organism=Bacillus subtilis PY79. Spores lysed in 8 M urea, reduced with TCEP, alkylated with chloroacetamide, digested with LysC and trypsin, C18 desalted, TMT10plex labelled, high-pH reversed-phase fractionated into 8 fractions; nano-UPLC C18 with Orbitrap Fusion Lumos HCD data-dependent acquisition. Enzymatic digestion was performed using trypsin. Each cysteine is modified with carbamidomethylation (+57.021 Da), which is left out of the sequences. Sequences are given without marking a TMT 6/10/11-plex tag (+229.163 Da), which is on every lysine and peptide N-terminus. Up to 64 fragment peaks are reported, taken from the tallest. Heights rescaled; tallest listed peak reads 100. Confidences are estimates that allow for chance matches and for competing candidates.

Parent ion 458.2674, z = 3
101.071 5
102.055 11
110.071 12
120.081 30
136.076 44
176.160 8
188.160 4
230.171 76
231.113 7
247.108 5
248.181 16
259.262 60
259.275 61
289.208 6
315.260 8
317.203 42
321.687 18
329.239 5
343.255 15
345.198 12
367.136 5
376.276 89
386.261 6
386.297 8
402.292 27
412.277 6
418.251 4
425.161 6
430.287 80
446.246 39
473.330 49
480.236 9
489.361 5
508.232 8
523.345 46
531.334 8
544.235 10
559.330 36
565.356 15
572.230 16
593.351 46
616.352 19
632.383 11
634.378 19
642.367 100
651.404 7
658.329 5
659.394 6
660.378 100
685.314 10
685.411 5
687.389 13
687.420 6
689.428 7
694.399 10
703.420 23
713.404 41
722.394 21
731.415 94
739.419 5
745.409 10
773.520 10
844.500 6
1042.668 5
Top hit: SIYEQFK
Probability: 99%
Mods: only the fixed ones | Molecular formula: C59[13C]8H103N11[15N]2O17 | Mass error: -0.0 ppm | Matched intensity: 39% | Bonds covered: 6 of 6 | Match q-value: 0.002 | Species: Bacillus subtilis
Explained peaks:
y(1)+: 376.28
b(2)+: 430.29
intact tag: 230.17
y(2)+: 523.35
b(3)+: 593.35
Imm-Y: 136.08
b(1)+: 317.20
Imm-F: 120.08
a(2)+: 402.29
b(4)+: 722.39
y(3)-NH3+: 634.38
a(3)+: 565.36
Imm-E: 102.06
a(4)+: 694.40
y(3)+: 651.40
b(2)-H2O+: 412.28
a(1)+: 289.21
Imm-Q: 101.07